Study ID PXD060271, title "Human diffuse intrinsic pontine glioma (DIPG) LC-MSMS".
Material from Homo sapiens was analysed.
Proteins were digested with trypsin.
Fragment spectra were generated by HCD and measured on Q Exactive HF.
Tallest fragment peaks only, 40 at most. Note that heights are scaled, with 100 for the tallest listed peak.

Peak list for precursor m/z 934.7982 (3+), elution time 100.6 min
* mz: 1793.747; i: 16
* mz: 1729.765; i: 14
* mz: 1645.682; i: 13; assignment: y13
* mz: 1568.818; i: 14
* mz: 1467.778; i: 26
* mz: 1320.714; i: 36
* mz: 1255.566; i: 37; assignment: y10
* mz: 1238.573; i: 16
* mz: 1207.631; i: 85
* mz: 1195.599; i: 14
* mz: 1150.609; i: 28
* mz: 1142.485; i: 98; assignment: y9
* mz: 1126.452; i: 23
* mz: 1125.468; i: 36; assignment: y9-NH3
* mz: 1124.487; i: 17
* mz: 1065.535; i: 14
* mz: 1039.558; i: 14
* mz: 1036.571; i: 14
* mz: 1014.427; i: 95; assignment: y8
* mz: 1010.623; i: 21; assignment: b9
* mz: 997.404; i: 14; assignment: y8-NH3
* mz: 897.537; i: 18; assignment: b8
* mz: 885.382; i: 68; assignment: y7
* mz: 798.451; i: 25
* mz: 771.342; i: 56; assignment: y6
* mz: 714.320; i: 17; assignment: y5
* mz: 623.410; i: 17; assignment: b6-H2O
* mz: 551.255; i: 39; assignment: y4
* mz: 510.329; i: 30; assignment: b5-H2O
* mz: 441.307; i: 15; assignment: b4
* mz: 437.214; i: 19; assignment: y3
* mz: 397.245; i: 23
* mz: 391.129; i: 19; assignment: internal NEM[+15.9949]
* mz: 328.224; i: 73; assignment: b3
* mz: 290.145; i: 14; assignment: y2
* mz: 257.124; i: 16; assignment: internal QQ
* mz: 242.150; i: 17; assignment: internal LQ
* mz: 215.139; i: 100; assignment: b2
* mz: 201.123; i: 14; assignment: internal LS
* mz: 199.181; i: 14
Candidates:
- TLILSLQQLFNEM[+15.9949]IQENGYNFDR (99%)
Elemental formula: C124H192N32O40S; Monoisotopic mass: 2801.3694 Da; Mass error: +1.2 ppm; Share of listed intensity explained: 68%; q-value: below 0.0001; Species: Homo sapiens; Measured neutral mass: 2801.373 Da; Order taken from the database: T1-L2, S5-Q8, N11-M13, D22-R23